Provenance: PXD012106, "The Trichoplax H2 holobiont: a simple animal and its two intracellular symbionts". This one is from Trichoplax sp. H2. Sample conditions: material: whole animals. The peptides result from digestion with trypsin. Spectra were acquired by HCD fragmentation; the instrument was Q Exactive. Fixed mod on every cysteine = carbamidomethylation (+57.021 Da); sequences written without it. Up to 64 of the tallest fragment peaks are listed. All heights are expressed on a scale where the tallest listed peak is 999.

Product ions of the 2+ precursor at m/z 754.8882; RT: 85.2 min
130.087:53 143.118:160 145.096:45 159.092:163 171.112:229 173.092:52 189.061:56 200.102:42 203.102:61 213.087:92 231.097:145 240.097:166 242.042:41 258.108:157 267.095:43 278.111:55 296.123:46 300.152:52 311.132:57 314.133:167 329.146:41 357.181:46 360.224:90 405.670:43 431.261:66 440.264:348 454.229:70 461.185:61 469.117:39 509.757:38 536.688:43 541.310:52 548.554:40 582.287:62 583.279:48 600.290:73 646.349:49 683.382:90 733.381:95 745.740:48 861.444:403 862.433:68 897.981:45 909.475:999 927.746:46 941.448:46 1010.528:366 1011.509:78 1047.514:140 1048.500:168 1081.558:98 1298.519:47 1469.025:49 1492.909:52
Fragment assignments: 440.264 y(4); 541.310 y(5); 683.382 y(7); 909.475 y(9); 1010.528 y(10); 1081.558 y(11); 171.112 b(2); 300.152 b(3); 600.290 b(6); 582.287 b(6)-H2O; 583.279 b(6)-NH3; 143.118 a(2); 145.096 internal AT-CO; 173.092 internal AT; 200.102 internal QA; 240.097 internal EQ-H2O; 258.108 internal EQ; 311.132 internal EQA-H2O; 329.146 internal EQA
Putative IDs: {"AVEQATPEAATPPAR": 0.99}
Modifications: none
Elemental formula: C64H105N19O23
Monoisotopic mass: 1507.7631 Da
Precursor error: -0.8 ppm
Intensity explained: 53%
Protein match: non-specific serine/threonine protein kinase (TRIADDRAFT_52215, B3RM32)
Position in protein: 134-148
Precursor neutral mass: 1507.762 Da
Order not shown by the fragments: A1-V2, P7-E8, P12-R15